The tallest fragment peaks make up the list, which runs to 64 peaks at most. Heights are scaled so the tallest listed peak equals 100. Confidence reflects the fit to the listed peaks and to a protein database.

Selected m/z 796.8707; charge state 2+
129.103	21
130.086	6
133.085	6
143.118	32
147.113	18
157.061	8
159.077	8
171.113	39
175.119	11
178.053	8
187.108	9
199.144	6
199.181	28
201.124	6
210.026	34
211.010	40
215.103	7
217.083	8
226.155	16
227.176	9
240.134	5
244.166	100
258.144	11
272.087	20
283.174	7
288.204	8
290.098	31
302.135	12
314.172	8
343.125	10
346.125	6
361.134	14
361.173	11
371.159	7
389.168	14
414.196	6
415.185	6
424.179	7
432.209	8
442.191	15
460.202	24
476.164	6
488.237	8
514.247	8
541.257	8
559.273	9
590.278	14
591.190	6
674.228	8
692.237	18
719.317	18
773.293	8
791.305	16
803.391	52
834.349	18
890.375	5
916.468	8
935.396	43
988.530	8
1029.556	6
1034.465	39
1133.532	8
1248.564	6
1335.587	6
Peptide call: VASSDVVTDEGSSDPK
Conf.: 0.99
PTMs: none
Calculated monoisotopic mass: 1591.7213 Da
Intensity explained: 63%
Bond coverage: 11 of 15
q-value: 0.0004
Order not fixed by the main ion series: V1-A2, G11-D14
Peaks accounted for: 244.166 y2; 935.396 y9; 1034.465 y10; 171.113 b2; 143.118 a2; 290.098 SSD internal; 460.202 b5; 129.103 y1-H2O; 272.087 SSD-H2O internal; 147.113 y1; 834.349 y8; 719.317 y7; 226.155 y2-H2O; 442.191 b5-H2O; 389.168 SSDV internal; 361.134 ASSD internal; 590.278 y6; 302.135 SDV internal; 258.144 b3; 559.273 b6; 187.108 DV-CO internal; 159.077 AS internal; 217.083 TD internal; 1133.532 y11; 541.257 b6-H2O; 432.209 a5; 314.172 DVV internal; 215.103 DV internal; 201.124 VT internal; 130.086 y1-NH3; 1248.564 y12; 346.125 TDE internal; 199.144 VV internal; 1335.587 y13; 240.134 b3-H2O

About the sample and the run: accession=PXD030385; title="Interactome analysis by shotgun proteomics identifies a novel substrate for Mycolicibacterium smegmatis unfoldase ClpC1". The sample under study is from Mycolicibacterium smegmatis MC2 155. The sample: strain: MC2155; treatment: anti-FLAG co-immunoprecipitation. The proteins were cleaved with trypsin. Tandem mass spectra were obtained on Q Exactive.